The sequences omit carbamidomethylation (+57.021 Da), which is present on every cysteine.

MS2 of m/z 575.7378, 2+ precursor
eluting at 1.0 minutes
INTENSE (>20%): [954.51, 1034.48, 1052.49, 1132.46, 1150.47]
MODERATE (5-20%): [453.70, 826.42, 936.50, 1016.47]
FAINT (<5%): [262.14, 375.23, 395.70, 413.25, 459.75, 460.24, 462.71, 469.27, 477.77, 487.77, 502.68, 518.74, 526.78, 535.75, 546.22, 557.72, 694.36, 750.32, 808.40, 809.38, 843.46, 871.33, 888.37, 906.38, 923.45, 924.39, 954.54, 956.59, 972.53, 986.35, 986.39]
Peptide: ERS[+79.9663]RS[+79.9663]IDK (very likely, 90%)
Modifications: phosphorylation on S3 and phosphorylation on S5 | Molecular formula: C39H73N15O21P2 | Error: +2.6 ppm | Intensity explained: 22% | Bond coverage: 3 of 7 | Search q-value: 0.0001 | From protein: Arginine/serine-rich protein PNISR (PNISR, Q8TF01) | Location: 668-675 | Species: Homo sapiens | Precursor neutral mass: 1149.461 Da | Residues whose order the peaks leave open: E1-S5
Peak annotations: y2 262.14 | y3 375.23 | b7-H3PO4^2+ 453.70 | b7^2+ 502.68 | b6-H2O 871.33 | b7-H3PO4 906.38 | y7-H3PO4 923.45 | b7-H2O 986.35 | p 1150.47

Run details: Source organism: Homo sapiens. The sample: strain: HEK293T; material: cell lysate; extract: TiO2 phosphopeptide enrichment; genotype: GFP only (control). Protease: trypsin.